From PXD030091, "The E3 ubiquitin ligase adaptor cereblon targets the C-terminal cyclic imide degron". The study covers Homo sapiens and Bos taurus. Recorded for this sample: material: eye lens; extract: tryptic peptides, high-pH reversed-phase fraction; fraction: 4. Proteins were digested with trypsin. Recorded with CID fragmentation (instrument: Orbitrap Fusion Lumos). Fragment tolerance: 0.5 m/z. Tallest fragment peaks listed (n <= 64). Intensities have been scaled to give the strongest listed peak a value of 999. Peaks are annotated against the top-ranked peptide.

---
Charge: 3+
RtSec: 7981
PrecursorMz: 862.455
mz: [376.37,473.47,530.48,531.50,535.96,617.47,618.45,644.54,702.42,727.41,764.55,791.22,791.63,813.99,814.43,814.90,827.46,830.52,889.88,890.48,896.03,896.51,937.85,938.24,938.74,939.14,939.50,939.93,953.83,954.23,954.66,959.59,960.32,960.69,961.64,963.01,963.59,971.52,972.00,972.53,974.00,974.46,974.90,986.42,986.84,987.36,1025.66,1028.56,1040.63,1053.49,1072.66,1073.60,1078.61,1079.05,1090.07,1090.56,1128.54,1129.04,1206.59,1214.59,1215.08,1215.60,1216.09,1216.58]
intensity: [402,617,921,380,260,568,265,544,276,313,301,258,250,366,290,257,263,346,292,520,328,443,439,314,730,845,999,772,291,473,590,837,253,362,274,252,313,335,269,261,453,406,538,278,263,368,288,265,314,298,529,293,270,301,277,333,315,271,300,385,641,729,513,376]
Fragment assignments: b6 959.59, b4 644.54, b7 1072.66, y13^2+ 813.99, b5 830.52, y15^2+ 971.52, y18^2+ or b17^2+ 1128.54, b18^2+ 1206.59, y8-NH3 1053.49, b7 13C 1073.60, y17^2+ 1078.61, y8^2+ 535.96
Leading candidate: [TMT6plex]-TVTIWEIINSEYFTAEQRR
Confidence in the match: 50%
Competing matches: [TMT6plex]-TVTIWELINSEYFTAEQRR (50%)